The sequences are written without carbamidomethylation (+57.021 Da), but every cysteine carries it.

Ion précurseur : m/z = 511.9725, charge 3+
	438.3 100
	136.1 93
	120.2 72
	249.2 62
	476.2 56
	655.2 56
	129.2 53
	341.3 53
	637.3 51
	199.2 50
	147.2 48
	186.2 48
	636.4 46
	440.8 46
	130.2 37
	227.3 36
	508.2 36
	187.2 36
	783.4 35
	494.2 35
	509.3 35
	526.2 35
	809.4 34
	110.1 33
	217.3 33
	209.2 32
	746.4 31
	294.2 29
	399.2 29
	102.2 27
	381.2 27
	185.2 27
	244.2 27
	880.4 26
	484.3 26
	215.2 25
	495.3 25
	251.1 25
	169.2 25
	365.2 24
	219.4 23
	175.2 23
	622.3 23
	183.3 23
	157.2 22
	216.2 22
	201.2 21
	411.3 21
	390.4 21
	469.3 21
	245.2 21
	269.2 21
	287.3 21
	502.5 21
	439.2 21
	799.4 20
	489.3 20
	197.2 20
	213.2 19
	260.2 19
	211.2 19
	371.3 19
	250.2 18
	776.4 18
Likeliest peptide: LISQASQALIAPPPK (secure)
Molecular formula: C70H120N18O20
Calculated mass: 1532.8926 Da
Share of listed intensity explained: 23%
Bonds covered: 7 of 14
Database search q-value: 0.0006
Observed mass: 1532.896 Da
Fragment assignments: 129.2: y1-H2O, 147.2: y1, 199.2: a2, 209.2: b2-H2O, 227.3: b2, 244.2: y2, 341.3: y3, 438.3: y4, 439.2: y4+i, 502.5: y10-H2O(2+), 622.3: y6, 799.4: b8

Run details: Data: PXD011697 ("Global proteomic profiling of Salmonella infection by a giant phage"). Origin (species): Salmonella phage SPN3US. Peptides were produced with trypsin as the protease. Mass spectrometer: Orbitrap Fusion Lumos. Fragment masses are of low resolution, good to about 0.5 m/z.